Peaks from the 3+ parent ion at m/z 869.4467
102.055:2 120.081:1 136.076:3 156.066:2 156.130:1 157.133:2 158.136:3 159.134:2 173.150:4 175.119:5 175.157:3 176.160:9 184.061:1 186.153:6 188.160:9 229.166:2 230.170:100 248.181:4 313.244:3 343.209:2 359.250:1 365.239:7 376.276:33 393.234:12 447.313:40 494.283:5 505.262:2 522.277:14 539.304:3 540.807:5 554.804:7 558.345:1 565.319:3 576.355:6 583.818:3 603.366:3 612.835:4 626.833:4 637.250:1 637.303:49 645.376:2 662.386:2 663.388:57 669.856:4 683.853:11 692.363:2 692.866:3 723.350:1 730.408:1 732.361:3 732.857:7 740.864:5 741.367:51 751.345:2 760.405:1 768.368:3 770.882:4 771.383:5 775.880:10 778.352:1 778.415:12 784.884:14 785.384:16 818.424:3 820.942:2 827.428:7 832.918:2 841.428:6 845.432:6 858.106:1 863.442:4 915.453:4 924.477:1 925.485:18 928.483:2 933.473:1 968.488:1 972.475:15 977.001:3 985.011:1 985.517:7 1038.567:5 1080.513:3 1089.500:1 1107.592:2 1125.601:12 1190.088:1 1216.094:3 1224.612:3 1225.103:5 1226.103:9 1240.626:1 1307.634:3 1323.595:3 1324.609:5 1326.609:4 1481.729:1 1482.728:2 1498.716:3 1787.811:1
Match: (tmt)-YEDNK(tmt)GSNDSIFDSEAK(tmt) [confident]
PTMs: a TMT 6/10/11-plex tag on the N-terminus, a TMT 6/10/11-plex tag on K5 and a TMT 6/10/11-plex tag on K17 | Calculated monoisotopic mass: 2605.3116 Da | Precursor error: +2.5 ppm | Backbone bonds with an ion: 15 of 16 | Taxon: Mus musculus | Measured neutral mass: 2605.318 Da
Fragment ions: 102.06 -> imm(E), 120.08 -> imm(F), 136.08 -> imm(Y), 230.17 -> cleaved tag, 359.25 -> y1-NH3, 365.24 -> a1, 376.28 -> y1, 393.23 -> b1, 447.31 -> y2, 494.28 -> a2, 522.28 -> b2, 554.80 -> b5²⁺, 558.35 -> y3-H2O, 576.36 -> y3, 626.83 -> b7²⁺, 637.30 -> b3, 645.38 -> y4-H2O, 663.39 -> y4, 683.85 -> b8²⁺, 723.35 -> a4, 732.36 -> b9-H2O²⁺, 732.86 -> b9-NH3²⁺, 740.86 -> y12-H2O²⁺, 741.37 -> b9²⁺, 751.35 -> b4, 760.41 -> y5-H2O, 775.88 -> b10-H2O²⁺, 778.42 -> y5, 784.88 -> b10²⁺, 785.38 -> b10²⁺ 13C, 832.92 -> b11-NH3²⁺, 841.43 -> b11²⁺, 863.44 -> precursor-H2O³⁺, 925.49 -> y6, 972.48 -> b13²⁺, 977.00 -> y14-NH3²⁺, 985.52 -> y14²⁺, 1038.57 -> y7, 1080.51 -> b15²⁺, 1107.59 -> y8-H2O, 1125.60 -> y8, 1240.63 -> y9, 1481.73 -> b9, 1498.72 -> y12

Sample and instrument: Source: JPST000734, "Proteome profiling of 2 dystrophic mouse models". The sample derives from Mus musculus. The sample: strain: C57BL/6 background; material: tibialis anterior muscle; health: mixed: healthy and Duchenne muscular dystrophy models; time: 80 weeks of age; multiplexed genotypes: wild type, mdx, mdx52 (3 mice each); fraction: IEF fraction 24. The digestion used trypsin. Spectra from Q Exactive, fragmentation method HCD.